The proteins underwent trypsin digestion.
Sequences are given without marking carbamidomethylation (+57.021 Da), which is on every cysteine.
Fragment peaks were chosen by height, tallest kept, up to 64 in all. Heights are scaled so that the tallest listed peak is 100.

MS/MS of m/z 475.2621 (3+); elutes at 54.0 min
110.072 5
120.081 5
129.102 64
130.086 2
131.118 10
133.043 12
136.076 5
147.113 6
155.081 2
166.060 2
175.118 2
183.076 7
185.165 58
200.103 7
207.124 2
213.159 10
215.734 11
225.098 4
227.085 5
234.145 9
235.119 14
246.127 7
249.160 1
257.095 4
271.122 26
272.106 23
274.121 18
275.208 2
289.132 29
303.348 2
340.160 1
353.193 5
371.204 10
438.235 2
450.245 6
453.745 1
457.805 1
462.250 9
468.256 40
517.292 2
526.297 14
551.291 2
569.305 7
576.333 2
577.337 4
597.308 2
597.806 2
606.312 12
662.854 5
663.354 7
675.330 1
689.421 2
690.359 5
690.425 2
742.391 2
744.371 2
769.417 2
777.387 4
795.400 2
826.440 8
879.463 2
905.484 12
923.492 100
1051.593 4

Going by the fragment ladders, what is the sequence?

The precursor, m/z 475.2621 with charge state 3+, has neutral mass 1422.764 Da.

y series, read from the C-terminus, starting from water plus a proton (19.018):
y1 147.113: +128.095 = K
y2 234.145: +87.032 = S
y3 371.204: +137.059 = H
y4 468.256: +97.052 = P
y5 569.305: +101.049 = T
y7 769.417: +200.112 = a gap that could be L/I + S, or T + V
y8 826.440: +57.023 = G
y9 923.492: +97.052 = P
y10 1051.593: +128.101 = K
Subtract the last y ion from the whole peptide (MH+): 372.18 = an unassigned stretch

b fragments, read from the N-terminus, starting with one proton (1.007):
b2 213.159: +212.152 = a gap that could be L/I + V
b(n) 742.391: +529.232 = an unassigned stretch

Given the precursor mass, the b ion at 213.159 and the y ion at 1051.593 break bonds that are 160.03 apart: C(+57.02)
Given the precursor mass, the b ion at 742.391 and the y ion at 769.417 break bonds that are 87.03 apart: S
Given the precursor mass, the b ion at 742.391 and the y ion at 569.305 break bonds that are 113.08 apart: L/I

Combined: [gap 212.152]CKPGSLTPHSK. These steps give only the mass of each gap. Read L as L or I.

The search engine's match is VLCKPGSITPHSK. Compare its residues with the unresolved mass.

VL weighs 212.152, for the gap of 212.152.
Calculated mass 1422.765 Da; observed 1422.764 Da.

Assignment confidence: 0.99
Ions assigned: 147.113 = y1; 234.145 = y2; 371.204 = y3; 468.256 = y4; 569.305 = y5; 769.417 = y7; 826.440 = y8; 923.492 = y9; 462.250 = y9 2+; 1051.593 = y10; 526.297 = y10 2+; 606.312 = y11 2+; 662.854 = y12 2+; 213.159 = b2; 742.391 = b7; 129.102 = y1-H2O; 130.086 = y1-NH3; 353.193 = y3-H2O; 450.245 = y4-H2O; 551.291 = y5-H2O; 905.484 = y9-H2O; 517.292 = y10-H2O 2+; 597.308 = y11-H2O 2+; 185.165 = a2; 155.081 = int. PG; 207.124 = int. PH-CO; 225.098 = int. HS; 235.119 = int. PH; 246.127 = int. LC-CO; 274.121 = int. LC; 289.132 = int. CK; 110.072 = imm. H; 133.043 = imm. C(cam); 597.806 = y11-H2O 2+ isotope; 663.354 = y12 2+ isotope